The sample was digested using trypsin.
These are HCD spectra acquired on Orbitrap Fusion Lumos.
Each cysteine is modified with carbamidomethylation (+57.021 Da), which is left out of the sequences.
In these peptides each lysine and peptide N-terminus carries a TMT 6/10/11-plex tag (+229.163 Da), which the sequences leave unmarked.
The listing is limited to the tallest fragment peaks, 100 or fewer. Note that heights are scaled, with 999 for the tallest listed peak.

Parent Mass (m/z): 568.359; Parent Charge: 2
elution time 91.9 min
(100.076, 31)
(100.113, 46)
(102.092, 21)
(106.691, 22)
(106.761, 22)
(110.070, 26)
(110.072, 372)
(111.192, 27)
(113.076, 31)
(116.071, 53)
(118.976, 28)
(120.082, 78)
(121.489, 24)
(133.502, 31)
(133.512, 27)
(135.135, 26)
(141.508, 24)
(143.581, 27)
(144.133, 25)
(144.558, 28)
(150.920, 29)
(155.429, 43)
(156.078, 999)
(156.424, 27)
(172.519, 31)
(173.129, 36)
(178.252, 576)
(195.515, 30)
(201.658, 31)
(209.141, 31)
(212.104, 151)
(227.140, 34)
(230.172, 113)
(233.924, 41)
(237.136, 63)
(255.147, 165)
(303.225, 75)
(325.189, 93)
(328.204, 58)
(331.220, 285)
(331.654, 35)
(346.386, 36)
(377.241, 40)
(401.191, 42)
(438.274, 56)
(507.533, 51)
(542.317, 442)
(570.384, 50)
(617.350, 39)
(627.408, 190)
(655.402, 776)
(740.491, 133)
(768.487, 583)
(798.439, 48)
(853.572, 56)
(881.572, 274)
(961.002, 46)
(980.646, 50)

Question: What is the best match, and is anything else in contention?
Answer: TPNLLLVH (0.99)

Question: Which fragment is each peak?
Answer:
110.072	imm(H)
156.078	y1
212.104	internal-PN
230.172	cleaved tag
237.136	y2-H2O
255.147	y2
303.225	a1
325.189	internal-PNL
331.220	b1
438.274	internal-PNLL
542.317	b3
627.408	a4
655.402	b4
740.491	a5
768.487	b5
853.572	a6
881.572	b6
980.646	b7

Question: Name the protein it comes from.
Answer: Type I phosphodiesterase/nucleotide pyrophosphatase (Dhaf_4617, B8FXL7), residues 180 to 187.

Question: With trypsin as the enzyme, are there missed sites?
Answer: Zero.

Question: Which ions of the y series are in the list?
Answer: y1 and y2.